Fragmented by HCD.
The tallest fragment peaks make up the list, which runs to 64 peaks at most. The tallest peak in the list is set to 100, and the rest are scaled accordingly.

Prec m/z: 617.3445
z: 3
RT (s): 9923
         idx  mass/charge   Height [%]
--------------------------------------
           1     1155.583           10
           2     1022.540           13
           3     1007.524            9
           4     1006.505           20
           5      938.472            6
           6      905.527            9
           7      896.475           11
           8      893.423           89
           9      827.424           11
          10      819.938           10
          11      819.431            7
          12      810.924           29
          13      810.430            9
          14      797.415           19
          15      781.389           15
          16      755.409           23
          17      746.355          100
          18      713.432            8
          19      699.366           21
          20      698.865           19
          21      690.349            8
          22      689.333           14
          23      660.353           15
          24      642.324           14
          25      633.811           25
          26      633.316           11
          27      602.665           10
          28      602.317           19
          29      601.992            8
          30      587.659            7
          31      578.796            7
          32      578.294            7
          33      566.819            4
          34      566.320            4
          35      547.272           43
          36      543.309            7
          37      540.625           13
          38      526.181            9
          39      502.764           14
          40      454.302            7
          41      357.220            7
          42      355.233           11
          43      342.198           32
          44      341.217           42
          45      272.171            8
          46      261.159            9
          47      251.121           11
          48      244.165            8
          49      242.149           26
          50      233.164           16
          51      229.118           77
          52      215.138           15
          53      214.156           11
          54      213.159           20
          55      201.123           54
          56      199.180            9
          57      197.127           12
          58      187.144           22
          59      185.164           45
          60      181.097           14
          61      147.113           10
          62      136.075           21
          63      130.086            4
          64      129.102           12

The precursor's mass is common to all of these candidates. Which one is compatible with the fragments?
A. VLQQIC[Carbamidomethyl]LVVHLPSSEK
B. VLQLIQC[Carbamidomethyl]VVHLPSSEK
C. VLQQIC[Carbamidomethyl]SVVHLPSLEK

The answer is VLQLIQC[Carbamidomethyl]VVHLPSSEK, option B. b and y ions with a match: 9 for A, 14 for B and 5 for C.

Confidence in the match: 0.99
Fragment assignments: 129.102 (y1-H2O) | 130.086 (y1-NH3) | 147.113 (y1) | 185.164 (a2) | 213.159 (b2) | 341.217 (b3) | 355.233 (int(LQL)) | 454.302 (b4) | 547.272 (y5) | 578.294 (y10²⁺) | 578.796 (y10²⁺ 13C) | 633.316 (y11-H2O²⁺) | 633.811 (y11-NH3²⁺) | 642.324 (y11²⁺) | 660.353 (y6) | 690.349 (y12-NH3²⁺) | 698.865 (y12²⁺) | 699.366 (y12²⁺ 13C) | 755.409 (y13²⁺) | 797.415 (y7) | 810.430 (y14-H2O²⁺) | 810.924 (y14-NH3²⁺) | 819.431 (y14²⁺) | 819.938 (y14²⁺ 13C) | 896.475 (y8) | 1155.583 (y10)
Likely co-fragmented peptide: DLLFGSGSWPR (2+, m/z 617.81): 229.118 (b2) | 272.171 (y2) | 689.333 (y6) | 746.355 (y7) | 893.423 (y8) | 1006.505 (y9)